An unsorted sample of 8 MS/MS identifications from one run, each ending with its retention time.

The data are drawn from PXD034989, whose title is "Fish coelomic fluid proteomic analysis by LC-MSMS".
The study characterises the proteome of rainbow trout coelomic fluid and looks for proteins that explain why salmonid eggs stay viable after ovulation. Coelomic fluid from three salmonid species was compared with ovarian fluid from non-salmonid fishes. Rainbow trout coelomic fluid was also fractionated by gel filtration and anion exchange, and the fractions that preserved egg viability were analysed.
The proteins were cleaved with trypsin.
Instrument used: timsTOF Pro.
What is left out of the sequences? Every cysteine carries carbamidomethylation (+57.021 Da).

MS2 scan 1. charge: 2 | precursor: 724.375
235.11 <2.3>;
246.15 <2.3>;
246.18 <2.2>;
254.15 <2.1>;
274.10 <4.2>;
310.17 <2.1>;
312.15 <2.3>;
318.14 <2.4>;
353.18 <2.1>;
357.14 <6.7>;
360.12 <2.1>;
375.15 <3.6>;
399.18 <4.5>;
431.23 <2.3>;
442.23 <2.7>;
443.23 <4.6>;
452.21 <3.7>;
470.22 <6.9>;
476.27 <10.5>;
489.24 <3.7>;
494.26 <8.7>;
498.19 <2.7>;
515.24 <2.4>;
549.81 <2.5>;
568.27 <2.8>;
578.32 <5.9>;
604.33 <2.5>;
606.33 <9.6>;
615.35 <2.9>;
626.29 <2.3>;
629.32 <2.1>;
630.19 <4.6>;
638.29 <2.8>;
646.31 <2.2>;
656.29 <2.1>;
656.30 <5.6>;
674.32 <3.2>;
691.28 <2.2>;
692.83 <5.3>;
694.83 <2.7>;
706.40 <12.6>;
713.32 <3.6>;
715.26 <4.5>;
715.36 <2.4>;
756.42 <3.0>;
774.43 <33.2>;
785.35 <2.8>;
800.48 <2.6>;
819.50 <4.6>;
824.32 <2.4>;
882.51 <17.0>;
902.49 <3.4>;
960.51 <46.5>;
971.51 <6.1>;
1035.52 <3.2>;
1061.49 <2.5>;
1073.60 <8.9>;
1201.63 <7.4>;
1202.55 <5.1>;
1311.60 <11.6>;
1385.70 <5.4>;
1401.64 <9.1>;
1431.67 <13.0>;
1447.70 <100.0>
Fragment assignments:
476.27,y4
604.33,y5
774.43,y7
960.51,y8
1073.60,y9
274.10,b3
375.15,b4
674.32,b6
756.42,y7-H2O
357.14,b4-H2O
470.22,b5-H2O
656.30,b6-H2O
713.32,b7-H2O
Peptide call: SADTLWGIQTDLK, near certain
Recorded at 69.8 min

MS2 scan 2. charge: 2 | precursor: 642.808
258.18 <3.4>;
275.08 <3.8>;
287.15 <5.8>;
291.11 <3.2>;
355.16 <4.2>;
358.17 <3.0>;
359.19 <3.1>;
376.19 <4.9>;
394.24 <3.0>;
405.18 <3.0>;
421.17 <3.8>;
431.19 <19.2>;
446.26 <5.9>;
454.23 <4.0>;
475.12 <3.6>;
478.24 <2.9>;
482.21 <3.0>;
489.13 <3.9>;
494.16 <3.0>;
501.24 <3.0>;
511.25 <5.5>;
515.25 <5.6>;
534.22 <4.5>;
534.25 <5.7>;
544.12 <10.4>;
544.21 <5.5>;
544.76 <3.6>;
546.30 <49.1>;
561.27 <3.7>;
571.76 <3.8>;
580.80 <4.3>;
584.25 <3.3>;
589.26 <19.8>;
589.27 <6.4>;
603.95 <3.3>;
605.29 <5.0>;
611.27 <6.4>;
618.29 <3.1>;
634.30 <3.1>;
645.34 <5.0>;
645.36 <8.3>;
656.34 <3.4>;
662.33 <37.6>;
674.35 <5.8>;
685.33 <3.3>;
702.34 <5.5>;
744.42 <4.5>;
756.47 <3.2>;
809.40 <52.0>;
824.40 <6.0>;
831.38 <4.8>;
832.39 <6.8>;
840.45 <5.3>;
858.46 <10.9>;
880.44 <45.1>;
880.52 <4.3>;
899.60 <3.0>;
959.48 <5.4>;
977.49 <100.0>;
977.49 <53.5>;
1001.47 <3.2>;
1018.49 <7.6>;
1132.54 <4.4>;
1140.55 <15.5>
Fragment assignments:
446.26,y4
662.33,y6
809.40,y7
880.44,y8
977.49,y9
1140.55,y10
405.18,b4
959.48,y9-H2O
605.29,y11-H2O(2+)
421.17,int. FDTG
431.19,int. PAFD
589.26,int. PAFDTG
Peptide call: GSYPAFDTGIEK, near certain
Recorded at 45.7 min

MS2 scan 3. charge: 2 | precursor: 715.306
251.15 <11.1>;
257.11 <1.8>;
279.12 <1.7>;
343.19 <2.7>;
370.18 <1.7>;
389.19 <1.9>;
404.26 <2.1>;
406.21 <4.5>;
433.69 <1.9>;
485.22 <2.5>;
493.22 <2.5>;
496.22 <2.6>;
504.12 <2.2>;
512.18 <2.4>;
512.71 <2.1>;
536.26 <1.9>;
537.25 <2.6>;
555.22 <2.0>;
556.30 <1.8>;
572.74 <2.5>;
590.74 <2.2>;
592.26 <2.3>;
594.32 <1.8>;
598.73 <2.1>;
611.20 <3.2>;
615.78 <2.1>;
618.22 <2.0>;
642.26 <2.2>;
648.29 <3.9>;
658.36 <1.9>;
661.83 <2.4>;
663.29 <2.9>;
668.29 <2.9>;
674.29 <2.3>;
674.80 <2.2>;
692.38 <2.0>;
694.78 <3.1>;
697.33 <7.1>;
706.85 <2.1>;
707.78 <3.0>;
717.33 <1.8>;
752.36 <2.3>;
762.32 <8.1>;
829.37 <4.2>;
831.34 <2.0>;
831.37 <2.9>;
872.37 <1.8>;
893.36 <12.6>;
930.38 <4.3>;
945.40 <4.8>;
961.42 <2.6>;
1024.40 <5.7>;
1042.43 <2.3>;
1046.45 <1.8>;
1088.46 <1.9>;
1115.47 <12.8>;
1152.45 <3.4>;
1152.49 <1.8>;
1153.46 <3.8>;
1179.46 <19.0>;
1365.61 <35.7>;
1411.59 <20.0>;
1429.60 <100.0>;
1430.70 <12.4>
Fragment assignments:
406.21,y3
537.25,y4
668.29,y5
831.37,y6
945.40,y7
1179.46,y9
251.15,b2
485.22,b4
762.32,b6
893.36,b7
1024.40,b8
512.71,b8(2+)
1152.45,b9
642.26,b10(2+)
389.19,y3-NH3
1115.47,y9-CH4SO
829.37,b7-CH4SO
1088.46,b9-CH4SO
1429.60,parent
512.18,int. SM[Oxidation]NY
1153.46,b9 M+1
Peptide call: HISM[Oxidation]NYMMQMK, near certain
Recorded at 30.4 min

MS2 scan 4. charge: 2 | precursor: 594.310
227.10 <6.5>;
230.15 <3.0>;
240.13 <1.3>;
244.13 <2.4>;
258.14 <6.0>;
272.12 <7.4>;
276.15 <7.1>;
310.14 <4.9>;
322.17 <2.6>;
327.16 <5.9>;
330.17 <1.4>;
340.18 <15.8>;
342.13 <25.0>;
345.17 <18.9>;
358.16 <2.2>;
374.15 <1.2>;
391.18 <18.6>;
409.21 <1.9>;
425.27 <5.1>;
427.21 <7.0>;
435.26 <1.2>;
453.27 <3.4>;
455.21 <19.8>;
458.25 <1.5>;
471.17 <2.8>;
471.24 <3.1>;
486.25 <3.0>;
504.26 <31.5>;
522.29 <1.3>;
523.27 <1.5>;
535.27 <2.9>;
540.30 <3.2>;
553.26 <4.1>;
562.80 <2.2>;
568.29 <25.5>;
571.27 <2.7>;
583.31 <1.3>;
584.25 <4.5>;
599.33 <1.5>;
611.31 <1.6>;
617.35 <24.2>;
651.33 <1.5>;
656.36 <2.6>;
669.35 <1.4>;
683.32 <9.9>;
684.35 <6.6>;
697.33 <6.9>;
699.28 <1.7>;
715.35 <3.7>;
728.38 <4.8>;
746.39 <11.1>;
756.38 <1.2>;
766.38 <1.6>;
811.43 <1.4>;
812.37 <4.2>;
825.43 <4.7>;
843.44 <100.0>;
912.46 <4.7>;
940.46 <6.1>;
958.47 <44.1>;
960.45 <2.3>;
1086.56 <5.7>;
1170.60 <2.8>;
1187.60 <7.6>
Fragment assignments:
276.15,y2
391.18,y3
504.26,y4
617.35,y5
746.39,y6
843.44,y7
958.47,y8
1086.56,y9
230.15,b2
345.17,b3
571.27,b5
684.35,b6
912.46,b8
258.14,y2-H2O
374.15,y3-NH3
486.25,y4-H2O
599.33,y5-H2O
728.38,y6-H2O
825.43,y7-H2O
940.46,y8-H2O
535.27,y9-NH3(2+)
327.16,b3-H2O
553.26,b5-H2O
656.36,a6
1187.60,parent
227.10,int. PE
244.13,int. KD
322.17,int. PEI-H2O
340.18,int. PEI
342.13,int. DPE
358.16,int. IDE
453.27,int. PEII
455.21,int. DPEI
471.24,int. EIID
568.29,int. PEIID
697.33,int. PEIIDE
Peptide call: TKDPEIIDEK, near certain
Recorded at 14.4 min

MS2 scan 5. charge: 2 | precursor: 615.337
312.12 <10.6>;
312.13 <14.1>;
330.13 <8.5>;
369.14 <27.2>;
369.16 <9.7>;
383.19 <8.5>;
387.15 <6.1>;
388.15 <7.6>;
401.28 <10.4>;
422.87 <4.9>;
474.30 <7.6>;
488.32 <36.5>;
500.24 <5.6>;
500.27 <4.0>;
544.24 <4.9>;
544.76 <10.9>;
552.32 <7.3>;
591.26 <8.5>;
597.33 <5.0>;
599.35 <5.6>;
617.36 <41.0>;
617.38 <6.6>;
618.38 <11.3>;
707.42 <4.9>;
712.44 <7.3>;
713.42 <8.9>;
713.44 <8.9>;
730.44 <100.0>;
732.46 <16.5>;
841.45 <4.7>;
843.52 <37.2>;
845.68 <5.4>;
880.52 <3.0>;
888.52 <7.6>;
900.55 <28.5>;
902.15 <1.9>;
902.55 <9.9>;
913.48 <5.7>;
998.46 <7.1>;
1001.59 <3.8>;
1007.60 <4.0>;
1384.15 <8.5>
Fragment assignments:
401.28,y3
488.32,y4
617.36,y5
730.44,y6
843.52,y7
900.55,y8
1001.59,y9
330.13,b3
387.15,b4
500.24,b5
599.35,y5-H2O
712.44,y6-H2O
713.42,y6-NH3
312.12,b3-H2O
369.14,b4-H2O
Peptide call: [Acetyl]-ADTGLLESLLR, near certain
Recorded at 96.1 min

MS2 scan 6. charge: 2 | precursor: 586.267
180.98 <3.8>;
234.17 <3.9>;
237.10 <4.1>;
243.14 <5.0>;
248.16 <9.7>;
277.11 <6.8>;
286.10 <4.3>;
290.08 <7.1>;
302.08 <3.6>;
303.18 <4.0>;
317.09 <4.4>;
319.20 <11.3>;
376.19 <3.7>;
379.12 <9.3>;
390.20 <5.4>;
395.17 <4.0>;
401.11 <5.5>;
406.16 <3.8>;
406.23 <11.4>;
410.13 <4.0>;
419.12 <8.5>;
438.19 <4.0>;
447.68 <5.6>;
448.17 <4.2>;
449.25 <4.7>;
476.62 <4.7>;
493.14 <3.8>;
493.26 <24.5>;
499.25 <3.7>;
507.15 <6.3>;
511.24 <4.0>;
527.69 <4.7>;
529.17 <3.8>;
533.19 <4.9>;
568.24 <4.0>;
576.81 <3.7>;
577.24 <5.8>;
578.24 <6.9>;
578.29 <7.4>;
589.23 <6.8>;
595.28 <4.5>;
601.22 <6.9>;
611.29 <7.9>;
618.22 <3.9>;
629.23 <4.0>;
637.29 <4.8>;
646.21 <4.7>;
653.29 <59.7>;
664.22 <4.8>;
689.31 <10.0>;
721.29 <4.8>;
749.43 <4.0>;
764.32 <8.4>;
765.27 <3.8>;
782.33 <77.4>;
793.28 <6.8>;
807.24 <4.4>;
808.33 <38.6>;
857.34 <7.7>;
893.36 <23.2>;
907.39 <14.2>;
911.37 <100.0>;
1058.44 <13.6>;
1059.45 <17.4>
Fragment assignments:
248.16,y2
319.20,y3
406.23,y4
493.26,y5
653.29,y6
782.33,y7
911.37,y8
1058.44,y9
390.20,b3
764.32,y7-H2O
893.36,y8-H2O
447.68,y8-NH3(2+)
290.08,int. EC
401.11,int. EEC-H2O
406.16,int. FEE
419.12,int. EEC
1059.45,y9 M+1
Peptide call: LFEECSSATK, near certain
Recorded at 19.8 min

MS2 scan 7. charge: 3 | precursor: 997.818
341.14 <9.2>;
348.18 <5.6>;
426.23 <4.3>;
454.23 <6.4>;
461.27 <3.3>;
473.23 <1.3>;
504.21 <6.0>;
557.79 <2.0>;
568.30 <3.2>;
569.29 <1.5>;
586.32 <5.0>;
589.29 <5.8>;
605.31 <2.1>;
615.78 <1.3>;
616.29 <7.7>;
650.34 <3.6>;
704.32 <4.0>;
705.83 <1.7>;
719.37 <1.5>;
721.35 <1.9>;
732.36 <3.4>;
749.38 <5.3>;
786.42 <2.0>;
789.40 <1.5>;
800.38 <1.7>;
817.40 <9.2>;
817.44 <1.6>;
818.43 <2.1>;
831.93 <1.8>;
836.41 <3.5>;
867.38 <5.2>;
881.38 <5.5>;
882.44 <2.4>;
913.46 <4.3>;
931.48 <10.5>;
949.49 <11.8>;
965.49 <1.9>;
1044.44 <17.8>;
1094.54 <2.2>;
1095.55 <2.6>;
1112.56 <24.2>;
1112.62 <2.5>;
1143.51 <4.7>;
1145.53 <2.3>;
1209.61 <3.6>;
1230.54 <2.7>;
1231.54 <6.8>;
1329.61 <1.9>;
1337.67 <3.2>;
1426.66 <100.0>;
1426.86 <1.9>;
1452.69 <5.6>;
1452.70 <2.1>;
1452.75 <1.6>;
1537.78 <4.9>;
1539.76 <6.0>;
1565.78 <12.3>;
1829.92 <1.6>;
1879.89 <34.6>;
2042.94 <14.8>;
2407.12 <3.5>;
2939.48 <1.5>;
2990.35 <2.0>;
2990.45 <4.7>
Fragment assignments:
348.18,y4
461.27,y5
721.35,y7
881.38,y8
1044.44,y9
1143.51,y10
1230.54,y11
615.78,y11(2+)
1329.61,y12
1426.66,y13
1539.76,y14
1879.89,y18
2042.94,y19
473.23,b5
586.32,b6
749.38,b7
836.41,b8
949.49,b9
1112.56,b10
1209.61,b11
1337.67,b13
1452.70,b14
1565.78,b15
704.32,y7-NH3
568.30,b6-H2O
569.29,b6-NH3
931.48,b9-H2O
1094.54,b10-H2O
1537.78,a15
341.14,int. PAGD
454.23,int. PAGDI
1095.55,b10-H2O M+1
Peptide call: QTVSGIYSIYPAGDIPVSVYCEMISGGK, near certain
Recorded at 95.4 min

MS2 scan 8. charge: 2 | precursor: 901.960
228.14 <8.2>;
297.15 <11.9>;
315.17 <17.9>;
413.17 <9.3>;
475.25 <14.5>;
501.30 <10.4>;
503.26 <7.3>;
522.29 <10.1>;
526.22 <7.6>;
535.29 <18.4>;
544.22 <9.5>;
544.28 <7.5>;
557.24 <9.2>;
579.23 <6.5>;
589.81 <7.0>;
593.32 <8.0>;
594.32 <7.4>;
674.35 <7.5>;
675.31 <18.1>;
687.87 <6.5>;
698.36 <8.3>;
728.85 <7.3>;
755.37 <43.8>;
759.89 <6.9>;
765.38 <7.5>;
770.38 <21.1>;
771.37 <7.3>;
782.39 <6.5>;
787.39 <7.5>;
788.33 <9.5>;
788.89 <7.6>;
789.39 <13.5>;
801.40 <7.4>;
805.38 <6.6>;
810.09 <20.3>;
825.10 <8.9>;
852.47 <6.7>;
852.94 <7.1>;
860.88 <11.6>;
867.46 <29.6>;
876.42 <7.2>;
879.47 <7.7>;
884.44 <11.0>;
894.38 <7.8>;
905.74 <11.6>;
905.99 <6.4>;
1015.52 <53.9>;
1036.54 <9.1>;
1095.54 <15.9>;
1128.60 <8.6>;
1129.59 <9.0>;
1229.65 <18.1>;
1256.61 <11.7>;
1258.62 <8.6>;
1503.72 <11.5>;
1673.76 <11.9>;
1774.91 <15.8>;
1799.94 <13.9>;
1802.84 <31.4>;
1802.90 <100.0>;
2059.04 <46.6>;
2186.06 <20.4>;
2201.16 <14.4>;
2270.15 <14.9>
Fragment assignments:
535.29,y5
698.36,y6
755.37,y7
1015.52,y9
1128.60,y10
1229.65,y11
228.14,b2
315.17,b3
675.31,b6
297.15,b3-H2O
557.24,b5-NH3
770.38,b7-H2O
771.37,b7-NH3
1802.90,parent
Peptide call: INSMQTIFLGYGPSFK, near certain
Recorded at 81.5 min